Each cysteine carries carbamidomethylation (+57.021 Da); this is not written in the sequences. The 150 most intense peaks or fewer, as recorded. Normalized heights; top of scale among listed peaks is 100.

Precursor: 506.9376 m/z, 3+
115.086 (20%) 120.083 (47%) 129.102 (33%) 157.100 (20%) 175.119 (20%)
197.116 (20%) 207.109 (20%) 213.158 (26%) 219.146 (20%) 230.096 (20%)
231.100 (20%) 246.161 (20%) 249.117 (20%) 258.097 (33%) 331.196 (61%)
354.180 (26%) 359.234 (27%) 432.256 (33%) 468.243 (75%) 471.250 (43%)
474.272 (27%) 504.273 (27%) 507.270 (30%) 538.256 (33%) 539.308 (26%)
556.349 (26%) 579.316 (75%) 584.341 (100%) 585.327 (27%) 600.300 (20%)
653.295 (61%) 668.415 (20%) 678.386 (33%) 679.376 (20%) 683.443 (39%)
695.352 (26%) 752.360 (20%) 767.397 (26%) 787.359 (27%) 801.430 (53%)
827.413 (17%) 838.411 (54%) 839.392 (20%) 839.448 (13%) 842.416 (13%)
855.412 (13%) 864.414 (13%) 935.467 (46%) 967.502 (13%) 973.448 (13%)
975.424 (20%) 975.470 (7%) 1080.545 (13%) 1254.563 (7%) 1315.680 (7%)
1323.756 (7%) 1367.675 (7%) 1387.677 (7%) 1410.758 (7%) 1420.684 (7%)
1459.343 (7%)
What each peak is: 331.196 = y3 +PSK, 579.316 = y5 +FT, 678.386 = y6 +V, 838.411 = y7 +C, 935.467 = y8 +P, 468.243 = y8 2+, 471.250 = b5, 584.341 = b6 +I, 129.102 = y1-H2O, 157.100 = y3-H2O 2+, 354.180 = b4-H2O, 556.349 = a6, 120.083 = F immonium
Candidate sequences:
#1 GDKAVIPCVFTPSK (probable)
Chemical formula: C68H111N17O20S
Monoisotopic mass: 1517.7912 Da
Explained intensity: 39%
Cleavages seen: 6 of 13
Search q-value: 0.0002
Measured neutral mass: 1517.791 Da

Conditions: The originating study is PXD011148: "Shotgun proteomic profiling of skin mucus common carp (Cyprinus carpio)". Sampled organism(s): Cyprinus carpio. Conditions of this sample: material: skin mucus; treatment: non-exposed control; group: non-exposed control. Enzyme: trypsin. Mass spectrometer: TripleTOF 5600.